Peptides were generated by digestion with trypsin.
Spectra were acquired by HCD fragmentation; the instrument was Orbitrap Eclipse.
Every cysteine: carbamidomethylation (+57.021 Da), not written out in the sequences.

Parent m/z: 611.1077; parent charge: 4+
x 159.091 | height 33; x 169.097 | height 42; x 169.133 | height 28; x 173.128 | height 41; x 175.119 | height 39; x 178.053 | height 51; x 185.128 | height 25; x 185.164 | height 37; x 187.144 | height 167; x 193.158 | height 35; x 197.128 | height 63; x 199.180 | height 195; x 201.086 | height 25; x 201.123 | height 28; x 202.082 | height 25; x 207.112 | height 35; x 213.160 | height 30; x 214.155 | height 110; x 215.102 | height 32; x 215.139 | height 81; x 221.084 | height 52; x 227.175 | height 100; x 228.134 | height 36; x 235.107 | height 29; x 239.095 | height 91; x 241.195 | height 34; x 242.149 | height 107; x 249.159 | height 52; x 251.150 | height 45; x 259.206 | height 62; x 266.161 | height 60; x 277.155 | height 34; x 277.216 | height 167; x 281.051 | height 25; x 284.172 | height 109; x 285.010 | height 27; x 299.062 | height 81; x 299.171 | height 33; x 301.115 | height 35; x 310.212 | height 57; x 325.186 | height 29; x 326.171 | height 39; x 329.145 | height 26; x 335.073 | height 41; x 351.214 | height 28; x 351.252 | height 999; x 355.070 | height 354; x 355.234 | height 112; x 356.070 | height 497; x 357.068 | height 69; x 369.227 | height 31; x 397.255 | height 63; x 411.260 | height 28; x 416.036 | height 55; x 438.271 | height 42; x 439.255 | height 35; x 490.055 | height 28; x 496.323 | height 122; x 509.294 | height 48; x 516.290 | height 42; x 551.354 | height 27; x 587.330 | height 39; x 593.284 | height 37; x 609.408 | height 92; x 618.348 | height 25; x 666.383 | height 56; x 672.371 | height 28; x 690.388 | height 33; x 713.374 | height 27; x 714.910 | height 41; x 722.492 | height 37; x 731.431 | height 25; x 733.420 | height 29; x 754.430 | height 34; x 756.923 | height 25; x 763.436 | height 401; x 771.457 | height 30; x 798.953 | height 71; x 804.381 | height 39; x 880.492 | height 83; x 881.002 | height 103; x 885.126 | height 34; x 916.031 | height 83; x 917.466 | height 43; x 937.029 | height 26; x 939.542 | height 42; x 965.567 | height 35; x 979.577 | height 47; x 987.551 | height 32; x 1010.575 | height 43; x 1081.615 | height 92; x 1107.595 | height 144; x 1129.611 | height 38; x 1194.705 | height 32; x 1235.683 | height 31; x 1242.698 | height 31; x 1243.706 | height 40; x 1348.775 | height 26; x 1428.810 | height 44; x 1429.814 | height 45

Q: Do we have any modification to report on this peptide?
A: None.

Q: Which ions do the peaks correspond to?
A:
* 284.172 = y2+
* 397.255 = y3+
* 496.323 = y4+
* 609.408 = y5+
* 722.492 = y6+
* 939.542 = y8+
* 1010.575 = y9+
* 1081.615 = y10+
* 1194.705 = y11+
* 666.383 = y12++
* 1428.810 = y13+
* 714.910 = y13++
* 763.436 = y14++
* 509.294 = y14+++
* 798.953 = y15++
* 880.492 = y16++
* 587.330 = y16+++
* 937.029 = y17++
* 987.551 = y18++
* 227.175 = b2+
* 355.234 = b3+
* 266.161 = y2-H2O+
* 551.354 = b5-H2O+
* 199.180 = a2+
* 516.290 = internal-PPHIA
* 881.002 = y16++ isotope
* 1429.814 = y13+ isotope

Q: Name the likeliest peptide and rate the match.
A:
- LLQLTLYAPPHIAAGCLIVIHK - very high, 99%